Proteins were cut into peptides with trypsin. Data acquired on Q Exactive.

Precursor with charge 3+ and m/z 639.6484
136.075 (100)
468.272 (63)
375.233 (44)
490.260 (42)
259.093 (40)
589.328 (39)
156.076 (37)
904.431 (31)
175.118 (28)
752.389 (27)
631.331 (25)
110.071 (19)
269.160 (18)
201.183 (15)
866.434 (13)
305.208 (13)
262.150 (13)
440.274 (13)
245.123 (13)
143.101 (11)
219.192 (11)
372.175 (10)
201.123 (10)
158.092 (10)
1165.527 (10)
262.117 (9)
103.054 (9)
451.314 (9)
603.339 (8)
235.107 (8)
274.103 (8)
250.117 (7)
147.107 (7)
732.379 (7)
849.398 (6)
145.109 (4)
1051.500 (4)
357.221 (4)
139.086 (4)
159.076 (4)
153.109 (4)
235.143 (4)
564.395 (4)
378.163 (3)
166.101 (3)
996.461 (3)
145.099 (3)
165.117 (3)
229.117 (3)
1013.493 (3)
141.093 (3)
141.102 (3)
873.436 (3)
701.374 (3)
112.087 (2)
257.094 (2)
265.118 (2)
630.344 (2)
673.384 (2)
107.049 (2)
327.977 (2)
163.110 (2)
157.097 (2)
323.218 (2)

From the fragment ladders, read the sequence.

From precursor m/z 639.6484 and charge 3+, the neutral mass comes to 1915.923 Da.

The y series is read from the C-terminus and starts from water plus a proton (19.018):
y1 175.118: +156.100 = R
y2 262.150: +87.032 = S
y3 375.233: +113.083 = L/I
y4 490.260: +115.027 = D
y5 589.328: +99.068 = V
y6 752.389: +163.061 = Y
y7 866.434: +114.045 = N
y8 1013.493: +147.059 = F
MH+ exceeds the last y ion by 903.44, corresponding to residues left unassigned

b ions in order from the N-terminus, measured from a proton (1.007):
b1 468.272: +467.265 = Y with the terminal +304.21
b2 631.331: +163.059 = Y
b3 732.379: +101.048 = T
b5 904.431: +172.052 = a gap that could be D + G
b6 1051.500: +147.069 = F

Reading, N- to C-terminus: (itraq8)-YYT<gap 172.052>FNYVDLSR (unresolved stretches are given as masses). I and L are not distinguished.

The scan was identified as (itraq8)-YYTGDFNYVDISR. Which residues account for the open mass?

172.052 = GD (calculated 172.048)
The peptide's calculated mass is 1915.926 Da.

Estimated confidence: high, 99%
Ion assignments: imm. R-NH3 (112.087) | imm. Y (136.075) | y1-NH3 (158.092) | int TG (159.076) | y1 (175.118) | int IS (201.123) | int DI (229.117) | y2-NH3 (245.123) | int FN (262.117) | y2 (262.150) | int YT (265.118) | int TGD (274.103) | y3-H2O (357.221) | y3 (375.233) | int YVD (378.163) | a1 (440.274) | b1 (468.272) | y4 (490.260) | y5 (589.328) | a2 (603.339) | b2 (631.331) | b3 (732.379) | y6 (752.389) | y7-NH3 (849.398) | y7 (866.434) | b5 (904.431) | y8 (1013.493) | b6 (1051.500)